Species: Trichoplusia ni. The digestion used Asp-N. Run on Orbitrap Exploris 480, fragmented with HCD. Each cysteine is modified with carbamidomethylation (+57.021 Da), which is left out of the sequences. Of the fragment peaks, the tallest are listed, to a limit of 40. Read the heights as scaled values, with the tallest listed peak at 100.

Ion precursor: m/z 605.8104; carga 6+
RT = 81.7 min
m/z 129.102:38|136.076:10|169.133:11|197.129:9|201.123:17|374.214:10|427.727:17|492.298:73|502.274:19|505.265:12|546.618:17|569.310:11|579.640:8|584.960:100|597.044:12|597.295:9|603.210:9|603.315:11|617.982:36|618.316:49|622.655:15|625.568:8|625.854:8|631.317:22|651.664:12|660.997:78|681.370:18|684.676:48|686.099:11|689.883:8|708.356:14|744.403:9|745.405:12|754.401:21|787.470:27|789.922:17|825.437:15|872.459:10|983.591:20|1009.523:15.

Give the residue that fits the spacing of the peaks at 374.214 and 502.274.
Gap: 128.060 | Match: glutamine (Q) | Residue mass: 128.059

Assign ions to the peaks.
b15(3+) 584.960, b17(3+) 660.997, b16(3+) M+1 618.316, b18(3+) 684.676, b16(3+) 617.982, y5 631.317, y12(2+) 754.401, y4 502.274, y11-17(2+) 681.370, b7(2+) 427.727, b14(3+) 546.618, y13(2+) 789.922, y8 1009.523, y14(2+) 825.437, b19(3+) 708.356, y8(2+) 505.265, y12-18(2+) 745.405, y9(2+) 569.310, y7 872.459, y3 374.214, y6 744.403, y11(2+) 689.883, y10(2+) 625.854

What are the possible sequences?
DTRLRPDQRALEEGDVEAAEQLKHQLEQAQR
Conf.: 99%